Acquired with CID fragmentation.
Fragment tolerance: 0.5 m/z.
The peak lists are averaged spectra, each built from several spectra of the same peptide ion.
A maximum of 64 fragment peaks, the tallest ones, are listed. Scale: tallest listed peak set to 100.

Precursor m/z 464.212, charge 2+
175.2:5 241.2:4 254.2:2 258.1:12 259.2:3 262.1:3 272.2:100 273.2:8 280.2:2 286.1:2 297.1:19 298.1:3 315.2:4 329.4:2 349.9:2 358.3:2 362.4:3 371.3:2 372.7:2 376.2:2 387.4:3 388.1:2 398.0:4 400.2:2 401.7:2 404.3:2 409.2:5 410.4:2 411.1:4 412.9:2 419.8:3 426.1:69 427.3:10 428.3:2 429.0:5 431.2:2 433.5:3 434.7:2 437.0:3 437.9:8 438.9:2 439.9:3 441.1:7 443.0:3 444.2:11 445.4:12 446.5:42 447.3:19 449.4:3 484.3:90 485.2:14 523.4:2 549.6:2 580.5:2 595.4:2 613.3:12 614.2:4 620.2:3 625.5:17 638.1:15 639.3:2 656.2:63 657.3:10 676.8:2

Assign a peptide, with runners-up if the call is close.
EGQEPDPR - 99%

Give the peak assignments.
- y1, 175.2
- y2, 272.2
- y4, 484.3
- y5, 613.3
- b3, 315.2
- b4, 444.2
- b6, 656.2
- y2-H2O, 254.2
- y5-H2O, 595.4
- b3-H2O, 297.1
- b4-H2O, 426.1
- b4-H2O isotope, 427.3
- y4 isotope, 485.2
- y5 isotope, 614.2
- b6 isotope, 657.3

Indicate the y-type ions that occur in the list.
y1, y2, y4 and y5.